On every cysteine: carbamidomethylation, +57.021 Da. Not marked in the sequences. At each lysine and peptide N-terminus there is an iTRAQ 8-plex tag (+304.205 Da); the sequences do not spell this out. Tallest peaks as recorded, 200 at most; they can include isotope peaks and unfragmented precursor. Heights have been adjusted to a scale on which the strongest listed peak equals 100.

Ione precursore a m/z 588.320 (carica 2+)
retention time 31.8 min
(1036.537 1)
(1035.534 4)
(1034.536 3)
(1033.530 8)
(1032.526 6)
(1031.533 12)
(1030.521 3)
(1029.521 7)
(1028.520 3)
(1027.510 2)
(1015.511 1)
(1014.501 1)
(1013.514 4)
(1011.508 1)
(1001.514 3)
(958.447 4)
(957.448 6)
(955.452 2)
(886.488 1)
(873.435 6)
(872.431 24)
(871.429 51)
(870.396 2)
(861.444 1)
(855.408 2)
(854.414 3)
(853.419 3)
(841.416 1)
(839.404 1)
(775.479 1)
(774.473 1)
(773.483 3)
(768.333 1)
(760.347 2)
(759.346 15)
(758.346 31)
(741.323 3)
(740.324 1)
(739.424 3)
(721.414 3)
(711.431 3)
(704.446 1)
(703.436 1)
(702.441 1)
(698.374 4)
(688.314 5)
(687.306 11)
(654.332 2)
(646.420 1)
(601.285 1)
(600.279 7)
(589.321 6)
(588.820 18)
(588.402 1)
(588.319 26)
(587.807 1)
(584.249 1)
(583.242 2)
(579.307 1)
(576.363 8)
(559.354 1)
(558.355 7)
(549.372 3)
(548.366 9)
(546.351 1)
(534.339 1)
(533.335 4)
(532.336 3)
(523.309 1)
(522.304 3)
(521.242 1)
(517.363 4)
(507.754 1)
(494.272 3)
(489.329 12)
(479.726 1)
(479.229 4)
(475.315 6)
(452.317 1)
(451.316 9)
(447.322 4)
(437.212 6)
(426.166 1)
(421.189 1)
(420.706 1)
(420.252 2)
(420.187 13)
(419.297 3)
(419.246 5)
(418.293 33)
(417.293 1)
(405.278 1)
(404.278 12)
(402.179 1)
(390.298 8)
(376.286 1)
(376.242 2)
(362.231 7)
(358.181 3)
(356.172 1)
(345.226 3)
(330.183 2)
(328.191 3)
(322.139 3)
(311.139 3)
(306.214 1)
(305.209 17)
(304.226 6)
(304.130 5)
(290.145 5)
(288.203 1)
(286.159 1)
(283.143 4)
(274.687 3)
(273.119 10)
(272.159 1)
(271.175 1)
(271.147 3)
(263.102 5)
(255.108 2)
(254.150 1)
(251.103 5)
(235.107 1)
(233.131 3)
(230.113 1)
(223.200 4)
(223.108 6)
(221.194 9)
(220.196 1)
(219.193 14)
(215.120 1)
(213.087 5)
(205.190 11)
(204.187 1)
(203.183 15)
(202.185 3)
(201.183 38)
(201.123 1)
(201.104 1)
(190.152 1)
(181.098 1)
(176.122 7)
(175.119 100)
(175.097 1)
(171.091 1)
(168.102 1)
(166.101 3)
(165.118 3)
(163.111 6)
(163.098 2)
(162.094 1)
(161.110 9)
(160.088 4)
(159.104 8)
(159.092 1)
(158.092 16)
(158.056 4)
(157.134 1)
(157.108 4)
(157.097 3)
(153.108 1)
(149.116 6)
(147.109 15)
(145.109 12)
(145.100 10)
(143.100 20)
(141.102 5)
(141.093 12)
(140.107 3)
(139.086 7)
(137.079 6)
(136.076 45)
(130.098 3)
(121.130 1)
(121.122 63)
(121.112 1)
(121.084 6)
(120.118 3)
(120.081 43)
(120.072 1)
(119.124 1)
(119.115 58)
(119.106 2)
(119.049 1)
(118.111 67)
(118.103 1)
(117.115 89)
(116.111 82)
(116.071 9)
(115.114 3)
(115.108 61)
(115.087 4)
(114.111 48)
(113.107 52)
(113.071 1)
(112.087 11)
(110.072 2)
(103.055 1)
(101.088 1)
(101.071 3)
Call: IASYFDR
Reliability: 99%
Modifications: only the fixed ones
Calculated mass: 1174.6289 Da
Intensity explained: 61%
Taxon: Microcystis aeruginosa
Cleavage: one end was not made by the enzyme
Residues whose order the peaks leave open: none
Peak identities:
175.119 y1
290.145 y2
437.212 y3
600.279 y4
687.306 y5
758.346 y6
418.293 b1
489.329 b2
576.363 b3
739.424 b4
886.488 b5
1001.514 b6
157.108 y1-H2O
158.092 y1-NH3
273.119 y2-NH3
420.187 y3-NH3
583.242 y4-NH3
740.324 y6-H2O
741.323 y6-NH3
558.355 b3-H2O
721.414 b4-H2O
390.298 a1
548.366 a3
711.431 a4
579.307 precursor-H2O++
588.319 precursor++
304.130 int(ASY-H2O)
322.139 int(ASY)
426.166 int(YFD)
112.087 imm(R-NH3)
136.076 imm(Y)
305.209 cleaved tag
113.107 reporter ion
114.111 reporter ion
115.108 reporter ion
115.114 reporter ion
116.111 reporter ion
117.115 reporter ion
118.103 reporter ion
118.111 reporter ion
119.106 reporter ion
119.115 reporter ion
120.118 reporter ion
121.112 reporter ion
121.122 reporter ion
137.079 imm(Y) iso1
176.122 y1 iso1
306.214 cleaved tag iso1
419.297 b1 iso1
421.189 y3-NH3 iso1
549.372 a3 iso1
559.354 b3-H2O iso1
584.249 y4-NH3 iso1
588.820 precursor++ iso1
589.321 precursor++ iso2
601.285 y4 iso1
688.314 y5 iso1
759.346 y6 iso1
760.347 y6 iso2

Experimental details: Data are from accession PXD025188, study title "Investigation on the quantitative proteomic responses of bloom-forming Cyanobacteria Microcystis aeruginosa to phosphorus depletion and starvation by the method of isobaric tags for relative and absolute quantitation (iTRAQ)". The sample was taken from Microcystis aeruginosa. Conditions of this sample: strain: FACHB-905; material: cells; medium: BG-11 with varied phosphorus; time: 7 days; mixed conditions: phosphorus 5.4 mg/L (2 replicates), 0.054 mg/L (3 replicates), 0 mg/L (3 replicates); fraction: SCX fraction 6. Proteins were digested with trypsin. For these measurements the instrument was Q Exactive HF and fragmentation was done by HCD.